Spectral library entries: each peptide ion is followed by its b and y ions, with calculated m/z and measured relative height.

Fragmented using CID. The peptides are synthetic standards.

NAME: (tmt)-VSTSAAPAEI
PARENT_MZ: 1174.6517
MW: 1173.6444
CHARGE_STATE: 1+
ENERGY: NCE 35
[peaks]
416.27[5.0] b2
429.23[4.0] y4
500.27[3.0] y5
517.32[9.0] b3
604.35[23.0] b4
658.34[14.0] y7
675.39[51.0] b5
746.42[100.0] b6
843.48[2.0] b7
846.42[1.0] y9
914.51[6.0] b8
1043.56[11.0] b9

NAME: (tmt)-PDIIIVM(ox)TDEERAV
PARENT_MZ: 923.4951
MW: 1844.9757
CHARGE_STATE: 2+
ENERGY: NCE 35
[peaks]
345.22[5.9] y3
442.25[52.9] b2
474.27[17.7] y4
533.25[5.9] y9 2+
555.33[23.5] b3
589.79[5.9] y10 2+
603.31[35.3] y5
646.33[5.9] y11 2+
668.42[35.3] b4
760.39[11.8] y13 2+
781.50[35.3] b5
819.38[11.8] y7
829.44[17.7] b12 2+
864.96[100.0] b13 2+
880.57[41.2] b6
966.42[5.9] y8
1065.49[5.9] y9
1178.57[11.8] y10
1243.68[17.7] b9
1291.66[11.8] y11
1372.72[11.8] b10
1404.74[23.5] y12

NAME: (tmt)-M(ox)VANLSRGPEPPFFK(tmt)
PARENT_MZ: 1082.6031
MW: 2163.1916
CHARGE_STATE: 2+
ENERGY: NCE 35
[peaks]
376.28[8.0] y1
377.21[2.0] b1
476.27[1.0] b2
523.34[6.0] y2
650.85[1.0] b10 2+
652.37[2.0] y9 2+
661.35[1.0] b4
670.41[3.0] y3
695.89[2.0] y10 2+
752.43[1.0] y11 2+
767.47[4.0] y4
774.44[2.0] b5
809.45[3.0] y12 2+
821.43[3.0] b13 2+
844.97[4.0] y13 2+
861.47[2.0] b6
864.52[100.0] y5
894.97[13.0] b14 2+
993.56[3.0] y6
1017.57[12.0] b7
1074.59[2.0] b8
1090.61[4.0] y7
1147.63[10.0] y8
1300.69[53.0] b10
1303.74[3.0] y9
1390.77[8.0] y10
1397.74[1.0] b11
1503.85[3.0] y11
1617.90[3.0] y12
1641.86[3.0] b13
1688.93[2.0] y13
1788.00[4.0] y14
1788.93[8.0] b14

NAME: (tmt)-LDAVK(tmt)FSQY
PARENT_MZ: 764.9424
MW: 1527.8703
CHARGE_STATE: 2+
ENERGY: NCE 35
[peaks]
343.25[10.0] b1
458.28[48.0] b2
493.33[25.0] b5 2+
529.32[14.0] b3
544.24[1.0] y4
566.86[27.0] b6 2+
610.38[36.0] b7 2+
628.39[12.0] b4
674.41[100.0] b8 2+
901.50[20.0] y5
985.64[4.0] b5
1000.57[10.0] y6
1071.60[49.0] y7
1132.71[3.0] b6
1186.63[18.0] y8
1219.75[3.0] b7

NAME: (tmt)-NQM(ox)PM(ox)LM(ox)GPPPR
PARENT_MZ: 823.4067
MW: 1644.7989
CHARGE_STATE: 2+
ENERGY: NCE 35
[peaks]
344.21[20.0] b1
466.28[20.0] y4
472.27[40.0] b2
523.30[26.7] y5
619.31[46.7] b3
670.33[13.3] y6
716.36[6.7] b4
783.42[100.0] y7
976.48[6.7] b6
1027.51[53.3] y9
1123.51[13.3] b7
1174.54[13.3] y10
1180.54[13.3] b8
1302.60[6.7] y11

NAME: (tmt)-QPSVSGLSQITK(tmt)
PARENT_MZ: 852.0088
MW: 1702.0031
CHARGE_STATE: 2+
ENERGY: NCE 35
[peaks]
358.23[51.0] b1
376.28[22.0] y1
459.79[2.0] y6 2+
477.32[24.0] y2
488.31[2.0] y7 2+
531.82[36.0] y8 2+
542.31[5.0] b3
590.41[15.0] y3
624.87[3.0] y10 2+
641.38[15.0] b4
673.40[21.0] y11 2+
718.47[12.0] y4
728.41[10.0] b5
785.44[10.0] b6
805.50[26.0] y5
898.52[9.0] b7
918.58[4.0] y6
975.60[16.0] y7
985.55[8.0] b8
1062.64[30.0] y8
1113.61[8.0] b9
1161.70[5.0] y9
1226.69[9.0] b10
1248.74[2.0] y10
1327.74[11.0] b11
1345.79[100.0] y11

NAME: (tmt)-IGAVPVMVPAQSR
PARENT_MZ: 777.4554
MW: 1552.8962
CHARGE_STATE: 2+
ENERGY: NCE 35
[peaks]
343.25[8.0] b1
400.28[10.0] b2
444.24[1.0] y8 2+
471.31[44.0] b3
542.30[14.0] y10 2+
558.30[13.0] y5
570.38[55.0] b4
657.37[4.0] y6
766.50[3.0] b6
788.41[3.0] y7
887.48[2.0] y8
897.54[8.0] b7
984.53[100.0] y9
996.61[15.0] b8
1083.60[11.0] y10
1154.64[4.0] y11
1211.66[22.0] y12
1379.79[2.0] b12